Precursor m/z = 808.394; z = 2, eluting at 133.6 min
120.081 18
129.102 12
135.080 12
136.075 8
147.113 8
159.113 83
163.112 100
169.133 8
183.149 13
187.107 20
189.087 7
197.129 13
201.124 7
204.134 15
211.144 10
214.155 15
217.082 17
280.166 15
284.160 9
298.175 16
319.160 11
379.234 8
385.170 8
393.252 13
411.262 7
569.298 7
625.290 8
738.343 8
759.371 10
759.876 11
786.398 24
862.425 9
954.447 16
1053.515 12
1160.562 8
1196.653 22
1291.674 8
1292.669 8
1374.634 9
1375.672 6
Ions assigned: 120.081 [imm(F)] | 129.102 [y1-18] | 147.113 [y1] | 214.155 [a2] | 625.290 [y5] | 954.447 [y8] | 1053.515 [y9] | 1374.634 [y12]
Rank 1: QISSFVSEISDEFK
P(correct): 90%
Formula: C72H110N16O26
Monoisotopic mass: 1614.7777 Da
Intensity explained: 16%
Bond coverage: 5 of 13
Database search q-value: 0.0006
Neutral mass: 1614.773 Da
Order not fixed by the main ion series: Q1-I2, S3-F5, S7-I9, S10-F13

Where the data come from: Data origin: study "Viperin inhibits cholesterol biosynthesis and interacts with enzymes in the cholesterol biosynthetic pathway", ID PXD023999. Material from Homo sapiens was analysed. The study asks how the antiviral protein viperin affects cholesterol biosynthesis and which proteins it binds. FLAG-tagged viperin or empty vector was expressed in HEK293T cells, and anti-FLAG immunoprecipitates were analysed by label-free proteomics in triplicate to define the viperin interactome. Conditions of this sample: strain: HEK293T; material: cells; genotype: 3x-FLAG-viperin overexpression; treatment: anti-FLAG pull-down; extract: anti-FLAG immunoprecipitation. The protease used was trypsin. Instrument: Orbitrap Fusion (fragmentation by HCD).